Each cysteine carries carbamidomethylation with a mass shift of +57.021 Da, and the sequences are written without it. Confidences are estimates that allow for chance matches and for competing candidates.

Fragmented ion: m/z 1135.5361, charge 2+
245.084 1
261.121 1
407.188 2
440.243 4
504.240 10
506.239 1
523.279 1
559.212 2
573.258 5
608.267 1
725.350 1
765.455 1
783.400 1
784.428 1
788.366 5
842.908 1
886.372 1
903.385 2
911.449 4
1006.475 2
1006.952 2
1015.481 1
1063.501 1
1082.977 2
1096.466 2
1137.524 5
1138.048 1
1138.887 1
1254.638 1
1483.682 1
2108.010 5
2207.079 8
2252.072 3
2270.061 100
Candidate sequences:
  YPPGGTPLEVNKDDPGEPM[Oxidation]QL | 0.90
Mods: oxidation on M19; Theoretical neutral mass: 2269.0573 Da; Bond coverage: 5 of 20; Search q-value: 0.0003; Protein's organism: Mus musculus; Observed mass: 2269.058 Da
Peak identities:
245.084 1 unassigned
261.121 1 b2
407.188 2 y3
440.243 4 y4-64
504.240 10 y4
506.239 1 unassigned
523.279 1 unassigned
559.212 2 unassigned
573.258 5 b6
608.267 1 unassigned
725.350 1 unassigned
765.455 1 unassigned
783.400 1 unassigned
784.428 1 unassigned
788.366 5 unassigned
842.908 1 unassigned
886.372 1 unassigned
903.385 2 unassigned
911.449 4 unassigned
1006.475 2 unassigned
1006.952 2 unassigned
1015.481 1 unassigned
1063.501 1 unassigned
1082.977 2 unassigned
1096.466 2 unassigned
1137.524 5 unassigned
1138.048 1 unassigned
1138.887 1 unassigned
1254.638 1 unassigned
1483.682 1 b14
2108.010 5 unassigned
2207.079 8 unassigned
2252.072 3 unassigned
2270.061 100 unassigned

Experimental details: Sample organism: Mus musculus. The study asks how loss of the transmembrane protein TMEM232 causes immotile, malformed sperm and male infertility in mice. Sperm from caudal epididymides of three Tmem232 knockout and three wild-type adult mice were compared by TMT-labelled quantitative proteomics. Conditions of this sample: material: sperm from caudal epididymis; time: 8 weeks old; multiplexed genotypes: Tmem232 knockout and wild type. Proteolysis was carried out with trypsin. Mass spectrometer: timsTOF Pro. Fragment peaks have been charge-reduced to 1+ wherever their charge could be determined.